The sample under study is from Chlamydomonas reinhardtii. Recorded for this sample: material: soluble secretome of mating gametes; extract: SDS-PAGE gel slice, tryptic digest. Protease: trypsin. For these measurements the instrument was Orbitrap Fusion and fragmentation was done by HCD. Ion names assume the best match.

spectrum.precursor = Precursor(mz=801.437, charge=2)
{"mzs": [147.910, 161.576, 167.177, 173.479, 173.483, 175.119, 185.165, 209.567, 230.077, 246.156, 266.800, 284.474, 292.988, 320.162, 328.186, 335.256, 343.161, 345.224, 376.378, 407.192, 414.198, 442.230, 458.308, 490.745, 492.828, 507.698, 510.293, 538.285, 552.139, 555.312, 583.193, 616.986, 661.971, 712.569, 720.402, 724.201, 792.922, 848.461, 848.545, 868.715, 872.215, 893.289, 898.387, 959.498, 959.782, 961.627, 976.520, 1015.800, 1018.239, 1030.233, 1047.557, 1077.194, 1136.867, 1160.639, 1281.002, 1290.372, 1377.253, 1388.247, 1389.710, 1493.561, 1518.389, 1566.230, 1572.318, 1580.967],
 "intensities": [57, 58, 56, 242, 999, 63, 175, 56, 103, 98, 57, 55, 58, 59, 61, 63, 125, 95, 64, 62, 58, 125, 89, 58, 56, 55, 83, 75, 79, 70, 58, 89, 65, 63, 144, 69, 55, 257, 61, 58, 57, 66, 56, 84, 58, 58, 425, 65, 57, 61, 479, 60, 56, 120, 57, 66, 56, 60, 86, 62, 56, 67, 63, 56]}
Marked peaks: [(175.119, "y1"), (246.156, "y2"), (345.224, "y3"), (458.308, "y4"), (720.402, "y6"), (848.461, "y7"), (976.520, "y8"), (1047.557, "y9"), (1160.639, "y10"), (1389.710, "y12"), (328.186, "b3"), (442.230, "b4"), (555.312, "b5"), (959.498, "y8-NH3"), (538.285, "b5-NH3"), (185.165, "a2"), (792.922, "p-NH3++"), (343.161, "internal DNL"), (414.198, "internal DNLA")]
Match: LVDNLAQQFDIVAR
Conf.: secure, 99%
Modifications: none
Calculated monoisotopic mass: 1600.8573 Da
Matched intensity: 41%
Cleavages seen: 11 of 13
Measured neutral mass: 1600.859 Da
Order taken from the database: L1-V2, F9-D10